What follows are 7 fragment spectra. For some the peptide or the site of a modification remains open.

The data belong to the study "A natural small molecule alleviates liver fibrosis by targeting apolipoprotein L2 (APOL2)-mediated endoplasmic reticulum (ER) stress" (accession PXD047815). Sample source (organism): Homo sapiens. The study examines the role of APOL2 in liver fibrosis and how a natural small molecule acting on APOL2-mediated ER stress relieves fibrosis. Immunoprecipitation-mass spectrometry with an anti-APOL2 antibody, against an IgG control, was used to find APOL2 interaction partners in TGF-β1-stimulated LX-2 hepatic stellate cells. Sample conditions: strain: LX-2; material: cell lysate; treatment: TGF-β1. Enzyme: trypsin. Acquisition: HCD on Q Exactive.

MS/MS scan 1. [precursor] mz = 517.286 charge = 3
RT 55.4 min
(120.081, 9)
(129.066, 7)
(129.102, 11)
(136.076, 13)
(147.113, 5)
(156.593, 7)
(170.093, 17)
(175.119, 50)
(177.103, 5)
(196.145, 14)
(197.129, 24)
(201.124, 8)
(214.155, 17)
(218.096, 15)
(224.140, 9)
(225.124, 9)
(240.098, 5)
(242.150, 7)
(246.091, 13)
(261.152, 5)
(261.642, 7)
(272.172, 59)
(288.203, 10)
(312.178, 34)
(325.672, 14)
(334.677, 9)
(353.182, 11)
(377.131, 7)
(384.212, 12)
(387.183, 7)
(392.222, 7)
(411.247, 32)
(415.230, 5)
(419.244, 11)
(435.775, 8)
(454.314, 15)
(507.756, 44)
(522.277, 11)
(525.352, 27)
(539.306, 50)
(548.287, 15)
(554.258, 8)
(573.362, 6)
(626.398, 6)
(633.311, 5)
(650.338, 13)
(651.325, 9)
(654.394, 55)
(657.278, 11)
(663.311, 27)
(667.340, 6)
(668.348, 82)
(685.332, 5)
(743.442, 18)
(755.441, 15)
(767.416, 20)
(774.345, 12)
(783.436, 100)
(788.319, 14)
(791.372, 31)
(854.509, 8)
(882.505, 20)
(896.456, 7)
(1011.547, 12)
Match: LRALAEEVEQVHR - 99%
Marked peaks: {"156.593": "y2^2", "175.119": "y1", "261.642": "y4-NH3^2", "312.178": "y2", "325.672": "y5-H2O^2", "334.677": "y5^2", "384.212": "y6^2", "392.222": "b7^2", "411.247": "y3", "454.314": "b4", "522.277": "y4-NH3", "525.352": "b5", "539.306": "y4", "626.398": "a6", "650.338": "y5-H2O", "651.325": "y5-NH3", "654.394": "b6", "668.348": "y5", "755.441": "a7", "767.416": "y6", "783.436": "b7", "854.509": "a8", "882.505": "b8", "896.456": "y7", "1011.547": "b9"}

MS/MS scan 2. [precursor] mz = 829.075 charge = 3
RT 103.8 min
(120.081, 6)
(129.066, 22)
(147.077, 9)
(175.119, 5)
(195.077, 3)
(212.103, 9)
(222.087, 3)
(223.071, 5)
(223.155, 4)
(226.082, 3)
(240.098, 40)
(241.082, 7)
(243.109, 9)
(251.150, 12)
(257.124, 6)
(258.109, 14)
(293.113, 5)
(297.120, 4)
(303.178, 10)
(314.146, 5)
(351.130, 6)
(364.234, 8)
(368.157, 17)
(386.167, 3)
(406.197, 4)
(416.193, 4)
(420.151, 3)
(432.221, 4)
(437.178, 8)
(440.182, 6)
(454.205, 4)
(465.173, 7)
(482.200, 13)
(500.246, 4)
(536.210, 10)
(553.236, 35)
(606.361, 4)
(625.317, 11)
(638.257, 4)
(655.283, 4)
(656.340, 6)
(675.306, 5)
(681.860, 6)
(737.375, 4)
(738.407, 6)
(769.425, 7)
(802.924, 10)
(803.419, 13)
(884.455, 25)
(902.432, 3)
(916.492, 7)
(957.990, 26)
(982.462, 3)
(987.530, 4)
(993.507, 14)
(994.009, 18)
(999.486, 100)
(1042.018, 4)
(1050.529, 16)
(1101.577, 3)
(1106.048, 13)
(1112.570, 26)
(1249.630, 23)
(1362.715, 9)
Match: EQQNAFYEILHLPNLNEEQR - 99%
Marked peaks: {"120.081": "F immonium", "175.119": "y1", "212.103": "int(PN)", "223.155": "int(LH-CO)", "240.098": "b2-H2O", "241.082": "b2-NH3", "243.109": "int(QN)", "251.150": "int(LH)", "257.124": "int(QQ)", "258.109": "b2", "293.113": "int(YE)", "303.178": "y2", "314.146": "int(QNA)", "364.234": "int(ILH)", "368.157": "b3-H2O", "386.167": "b3", "406.197": "int(YEI)", "432.221": "y3", "440.182": "int(FYE)", "482.200": "b4-H2O", "500.246": "y8^2", "553.236": "b5-H2O", "625.317": "y10^2", "675.306": "y5", "681.860": "y11^2", "738.407": "y12^2", "802.924": "y13^2", "803.419": "y13^2 13C", "884.455": "y14^2", "902.432": "y7", "957.990": "y15^2", "982.462": "y8-NH3", "993.507": "y16^2", "994.009": "y16^2 13C", "999.486": "y8", "1042.018": "y17-NH3^2", "1050.529": "y17^2", "1106.048": "y18-NH3^2", "1112.570": "y9", "1249.630": "y10", "1362.715": "y11"}

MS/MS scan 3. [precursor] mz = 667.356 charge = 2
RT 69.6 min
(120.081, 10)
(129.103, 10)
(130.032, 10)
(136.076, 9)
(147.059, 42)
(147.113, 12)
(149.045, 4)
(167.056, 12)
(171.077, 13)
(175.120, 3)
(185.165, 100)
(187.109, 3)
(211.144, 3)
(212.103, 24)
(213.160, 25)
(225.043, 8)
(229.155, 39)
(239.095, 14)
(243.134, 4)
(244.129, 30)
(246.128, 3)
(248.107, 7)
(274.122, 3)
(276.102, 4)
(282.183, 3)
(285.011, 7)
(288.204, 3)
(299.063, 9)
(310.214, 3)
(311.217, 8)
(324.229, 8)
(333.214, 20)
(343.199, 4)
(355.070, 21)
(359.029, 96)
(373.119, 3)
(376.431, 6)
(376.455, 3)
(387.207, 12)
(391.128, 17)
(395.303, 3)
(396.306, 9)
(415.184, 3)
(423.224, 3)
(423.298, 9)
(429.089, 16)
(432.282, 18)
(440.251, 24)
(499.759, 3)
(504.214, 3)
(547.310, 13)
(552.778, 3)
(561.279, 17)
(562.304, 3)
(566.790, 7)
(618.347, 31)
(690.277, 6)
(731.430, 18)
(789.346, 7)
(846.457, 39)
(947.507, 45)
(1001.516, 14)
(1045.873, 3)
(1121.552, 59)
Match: LVC[+71.0371]TDIADVSVK - 99%
Marked peaks: {"129.103": "y1-H2O", "147.113": "y1", "185.165": "a2", "187.109": "int(VS)", "213.160": "b2", "229.155": "y2-NH3", "246.128": "int(VC[+71.0371]-CO)", "248.107": "int(C[+71.0371]T-CO)", "274.122": "int(VC[+71.0371])", "276.102": "int(C[+71.0371]T)", "333.214": "y3", "373.119": "int(C[+71.0371]TD-H2O)", "387.207": "b3", "391.128": "int(C[+71.0371]TD)", "415.184": "int(DIAD)", "432.282": "y4", "504.214": "int(C[+71.0371]TDI)", "547.310": "y5", "561.279": "y10^2", "618.347": "y6", "731.430": "y7", "846.457": "y8", "947.507": "y9", "1121.552": "y10"}

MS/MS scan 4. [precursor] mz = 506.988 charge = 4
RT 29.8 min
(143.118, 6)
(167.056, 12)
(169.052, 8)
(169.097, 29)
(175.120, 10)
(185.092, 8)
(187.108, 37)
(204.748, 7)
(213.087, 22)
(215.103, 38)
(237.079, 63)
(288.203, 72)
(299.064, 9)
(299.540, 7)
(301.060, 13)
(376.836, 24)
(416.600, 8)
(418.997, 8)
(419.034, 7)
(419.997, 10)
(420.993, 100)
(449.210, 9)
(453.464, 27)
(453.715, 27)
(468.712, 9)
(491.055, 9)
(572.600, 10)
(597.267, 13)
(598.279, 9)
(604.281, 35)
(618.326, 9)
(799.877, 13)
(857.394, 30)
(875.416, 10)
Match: VDPDSQNHEKQESQDLR - 90%
Marked peaks: {"175.120": "y1", "187.108": "a2", "215.103": "b2", "288.203": "y2", "453.464": "y15^4", "453.715": "y15^4 13C", "604.281": "y15^3", "618.326": "y5", "799.877": "y13^2", "857.394": "y14^2", "875.416": "y7"}

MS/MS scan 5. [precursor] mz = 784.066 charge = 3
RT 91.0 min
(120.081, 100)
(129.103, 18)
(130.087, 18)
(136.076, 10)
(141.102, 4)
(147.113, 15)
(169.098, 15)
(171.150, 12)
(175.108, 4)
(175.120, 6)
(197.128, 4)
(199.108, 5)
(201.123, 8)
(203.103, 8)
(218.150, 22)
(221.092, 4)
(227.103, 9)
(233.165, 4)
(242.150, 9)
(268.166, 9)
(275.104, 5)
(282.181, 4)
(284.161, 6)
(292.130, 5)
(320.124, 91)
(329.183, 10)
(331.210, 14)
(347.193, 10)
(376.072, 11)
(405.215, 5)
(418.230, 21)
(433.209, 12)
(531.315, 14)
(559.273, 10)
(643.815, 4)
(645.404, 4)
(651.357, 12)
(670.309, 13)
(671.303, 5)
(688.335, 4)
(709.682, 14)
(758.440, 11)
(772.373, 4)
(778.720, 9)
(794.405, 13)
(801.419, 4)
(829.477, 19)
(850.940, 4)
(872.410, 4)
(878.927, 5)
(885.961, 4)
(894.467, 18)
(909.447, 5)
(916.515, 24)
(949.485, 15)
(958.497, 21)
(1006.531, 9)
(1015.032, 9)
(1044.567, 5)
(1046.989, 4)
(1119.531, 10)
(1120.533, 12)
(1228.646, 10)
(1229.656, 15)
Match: no peptide assigned

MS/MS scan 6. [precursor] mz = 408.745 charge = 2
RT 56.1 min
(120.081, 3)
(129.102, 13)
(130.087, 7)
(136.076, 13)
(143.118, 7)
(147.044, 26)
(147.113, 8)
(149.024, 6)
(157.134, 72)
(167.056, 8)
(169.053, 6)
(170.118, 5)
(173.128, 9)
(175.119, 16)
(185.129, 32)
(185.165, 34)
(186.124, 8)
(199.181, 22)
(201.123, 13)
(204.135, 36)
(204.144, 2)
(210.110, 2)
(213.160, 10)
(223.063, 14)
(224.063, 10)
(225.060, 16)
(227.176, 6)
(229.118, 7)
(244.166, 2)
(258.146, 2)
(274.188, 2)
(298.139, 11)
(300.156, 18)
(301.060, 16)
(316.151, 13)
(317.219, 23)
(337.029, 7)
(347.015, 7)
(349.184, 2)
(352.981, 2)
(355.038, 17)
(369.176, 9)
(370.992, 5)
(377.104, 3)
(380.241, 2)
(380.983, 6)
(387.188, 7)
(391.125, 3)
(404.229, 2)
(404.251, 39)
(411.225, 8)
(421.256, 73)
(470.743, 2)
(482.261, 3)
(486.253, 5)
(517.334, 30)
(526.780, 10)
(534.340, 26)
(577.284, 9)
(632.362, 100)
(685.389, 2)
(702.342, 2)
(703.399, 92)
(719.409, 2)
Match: LADISLGK - 98%
Marked peaks: {"129.102": "y1-H2O", "130.087": "y1-NH3", "147.113": "y1", "157.134": "a2", "173.128": "int(IS-CO)", "185.129": "b2", "186.124": "y2-H2O", "201.123": "int(IS)", "204.135": "y2", "229.118": "int(DI)", "258.146": "int(SLG)", "298.139": "int(DIS-H2O)", "300.156": "b3", "316.151": "int(DIS)", "317.219": "y3", "387.188": "int(ADIS)", "404.251": "y4", "482.261": "b5-H2O", "517.334": "y5", "632.362": "y6", "685.389": "y7-H2O", "703.399": "y7"}

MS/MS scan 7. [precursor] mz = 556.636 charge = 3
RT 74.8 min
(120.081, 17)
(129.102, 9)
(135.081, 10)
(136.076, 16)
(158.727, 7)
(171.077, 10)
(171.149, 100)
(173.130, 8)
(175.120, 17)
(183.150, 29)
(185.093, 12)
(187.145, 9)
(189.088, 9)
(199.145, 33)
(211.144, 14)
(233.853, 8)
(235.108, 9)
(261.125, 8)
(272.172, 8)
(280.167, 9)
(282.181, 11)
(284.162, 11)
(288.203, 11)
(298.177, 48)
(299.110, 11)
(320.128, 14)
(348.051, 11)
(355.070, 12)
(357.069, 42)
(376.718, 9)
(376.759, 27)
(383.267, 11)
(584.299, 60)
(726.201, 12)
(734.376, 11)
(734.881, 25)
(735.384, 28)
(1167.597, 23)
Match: not identified